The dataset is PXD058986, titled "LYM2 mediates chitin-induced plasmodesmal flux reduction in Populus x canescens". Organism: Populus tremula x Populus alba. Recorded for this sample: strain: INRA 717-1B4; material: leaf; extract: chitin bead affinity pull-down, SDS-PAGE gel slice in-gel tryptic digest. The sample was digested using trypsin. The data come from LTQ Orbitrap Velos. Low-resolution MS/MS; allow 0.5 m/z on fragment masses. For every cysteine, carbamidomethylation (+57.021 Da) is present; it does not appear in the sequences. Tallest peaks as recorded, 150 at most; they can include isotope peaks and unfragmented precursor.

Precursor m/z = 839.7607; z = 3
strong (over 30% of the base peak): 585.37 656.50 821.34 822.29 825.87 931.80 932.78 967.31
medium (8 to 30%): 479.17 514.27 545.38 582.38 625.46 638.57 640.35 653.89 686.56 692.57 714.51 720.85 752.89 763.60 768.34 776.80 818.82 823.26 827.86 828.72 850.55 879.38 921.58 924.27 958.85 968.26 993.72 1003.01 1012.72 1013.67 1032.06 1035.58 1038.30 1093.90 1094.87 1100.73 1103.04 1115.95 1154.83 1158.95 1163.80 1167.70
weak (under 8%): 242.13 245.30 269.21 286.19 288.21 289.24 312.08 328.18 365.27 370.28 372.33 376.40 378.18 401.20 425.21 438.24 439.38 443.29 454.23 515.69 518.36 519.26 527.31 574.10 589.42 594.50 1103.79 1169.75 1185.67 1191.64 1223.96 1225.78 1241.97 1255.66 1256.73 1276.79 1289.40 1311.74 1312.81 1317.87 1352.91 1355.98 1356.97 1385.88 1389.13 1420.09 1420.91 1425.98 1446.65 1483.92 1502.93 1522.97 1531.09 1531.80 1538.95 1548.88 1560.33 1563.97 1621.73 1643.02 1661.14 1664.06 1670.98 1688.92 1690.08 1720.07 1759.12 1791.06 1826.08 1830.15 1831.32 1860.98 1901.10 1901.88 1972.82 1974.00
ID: ALEEAAAPLVEFLQNASAM[+15.9949]QELR
Certainty: very high
Lower-ranked matches: none in contention
Calculated mass: 2516.2581 Da
Neutral mass: 2516.260 Da
Residues the ladder does not order: A1-E3, P8-V10, Q20-E21, L22-R23
Assignments: 286.19 = a3 | 288.21 = y2 | 443.29 = b4 | 514.27 = b5 | 518.36 = y9^2+ | 545.38 = y4 | 582.38 = y10^2+ | 585.37 = b6 | 656.50 = b7 | 692.57 = y5 | 763.60 = y6 | 776.80 = y13^2+ | 825.87 = b16-H2O^2+ | 850.55 = y7 | 921.58 = y8 | 931.80 = y16^2+ | 967.31 = y17^2+ | 993.72 = y18-H2O^2+ | 1035.58 = y9 | 1038.30 = y19^2+ | 1093.90 = y20-H2O^2+ | 1094.87 = b11 | 1103.04 = y20^2+ | 1115.95 = b21^2+ | 1163.80 = y10 | 1241.97 = b12 | 1276.79 = y11 | 1826.08 = b18